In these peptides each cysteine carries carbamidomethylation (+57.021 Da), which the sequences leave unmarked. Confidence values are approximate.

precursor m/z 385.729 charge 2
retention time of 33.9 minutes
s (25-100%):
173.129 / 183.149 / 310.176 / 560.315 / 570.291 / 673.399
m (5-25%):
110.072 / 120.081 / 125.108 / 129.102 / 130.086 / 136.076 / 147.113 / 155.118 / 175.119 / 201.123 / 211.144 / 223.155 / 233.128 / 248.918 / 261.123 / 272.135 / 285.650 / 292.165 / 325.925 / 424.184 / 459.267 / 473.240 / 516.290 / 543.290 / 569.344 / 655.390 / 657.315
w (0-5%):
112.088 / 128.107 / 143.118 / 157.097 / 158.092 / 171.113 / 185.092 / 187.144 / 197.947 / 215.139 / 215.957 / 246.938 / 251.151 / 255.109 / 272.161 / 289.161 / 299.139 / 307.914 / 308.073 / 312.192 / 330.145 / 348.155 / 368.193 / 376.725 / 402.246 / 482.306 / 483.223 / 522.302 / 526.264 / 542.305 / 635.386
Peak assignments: 175.119 (y(1)), 289.161 (y(2)), 402.246 (y(3)), 459.267 (y(4)), 560.315 (y(5)), 673.399 (y(6)), 211.144 (b(2)), 312.192 (b(3)), 158.092 (y(1)-NH3), 272.135 (y(2)-NH3), 542.305 (y(5)-H2O), 543.290 (y(5)-NH3), 655.390 (y(6)-H2O), 183.149 (a(2)), 376.725 (precursor-H2O^2), 143.118 (int GL-CO), 171.113 (int GL), 187.144 (int LT-CO), 215.139 (int LT), 272.161 (int LTG), 112.088 (imm R-NH3)
Match: PLTGLNR
ID confidence: 0.99
Explained intensity: 45% | Backbone bonds with an ion: 6 of 6 | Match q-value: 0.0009 | Source protein: Heterogeneous nuclear ribonucleoprotein Q (SYNCRIP, O60506) | Protein positions: 197-203 | Measured neutral mass: 769.443 Da | Order not shown by the fragments: none

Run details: Source organism: Homo sapiens. The sample: strain: VCaP; material: prostate cancer cell line. Proteins were cut into peptides with trypsin. Instrument: Q Exactive Plus (fragmentation by HCD).